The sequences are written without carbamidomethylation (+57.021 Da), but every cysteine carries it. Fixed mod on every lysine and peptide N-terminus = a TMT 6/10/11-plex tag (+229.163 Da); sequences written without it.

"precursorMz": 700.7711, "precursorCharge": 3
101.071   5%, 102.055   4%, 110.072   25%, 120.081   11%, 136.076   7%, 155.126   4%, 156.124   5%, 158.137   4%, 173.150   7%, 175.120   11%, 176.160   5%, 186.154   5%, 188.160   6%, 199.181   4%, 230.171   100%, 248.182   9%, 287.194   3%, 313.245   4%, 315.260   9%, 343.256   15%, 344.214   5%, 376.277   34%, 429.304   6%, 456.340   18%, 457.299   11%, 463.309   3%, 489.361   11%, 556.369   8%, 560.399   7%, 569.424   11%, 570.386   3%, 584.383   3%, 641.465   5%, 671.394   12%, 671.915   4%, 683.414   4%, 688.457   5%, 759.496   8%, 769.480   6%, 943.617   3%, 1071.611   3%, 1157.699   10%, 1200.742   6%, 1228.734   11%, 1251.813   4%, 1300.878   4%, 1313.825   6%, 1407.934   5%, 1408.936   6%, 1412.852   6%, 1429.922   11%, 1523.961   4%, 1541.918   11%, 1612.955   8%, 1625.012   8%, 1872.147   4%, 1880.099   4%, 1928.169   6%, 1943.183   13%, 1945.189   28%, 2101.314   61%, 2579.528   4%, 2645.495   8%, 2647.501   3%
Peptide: GGLVDEKALAQALK
Match confidence: almost certain
Formula: C86[13C]12H169N20[15N]3O26
Monoisotopic mass: 2099.2923 Da
Matched intensity: 42%
Bonds covered: 13 of 13
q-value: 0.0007
Neutral mass: 2099.291 Da
Residues the ladder does not order: none
Labelled peaks: 101.071 immonium Q, 102.055 immonium E, 230.171 tag ion, 287.194 b1, 344.214 b2, 376.277 y1, 429.304 a3, 457.299 b3, 489.361 y2, 556.369 b4, 560.399 y3, 671.394 b5, 688.457 y4, 759.496 y5, 943.617 y7, 1157.699 b7, 1200.742 a8, 1228.734 b8, 1300.878 y8, 1412.852 b10, 1429.922 y9

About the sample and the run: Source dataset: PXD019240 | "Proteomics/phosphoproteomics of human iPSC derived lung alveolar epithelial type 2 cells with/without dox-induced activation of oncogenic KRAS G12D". Species sampled: Homo sapiens. Experimental condition: strain: iPSC line with NKX2-1 GFP and SFTPC tdTomato reporters; material: iPSC-derived alveolar epithelial type 2 cells; genotype: doxycycline-inducible KRAS G12D in AAVS1; extract: whole proteome; tmt mix: doxycycline vs vehicle. Proteolysis was carried out with trypsin. Measured on Q Exactive HF-X. Fragment m/z values are singly charged equivalents where a charge could be assigned, and as recorded otherwise.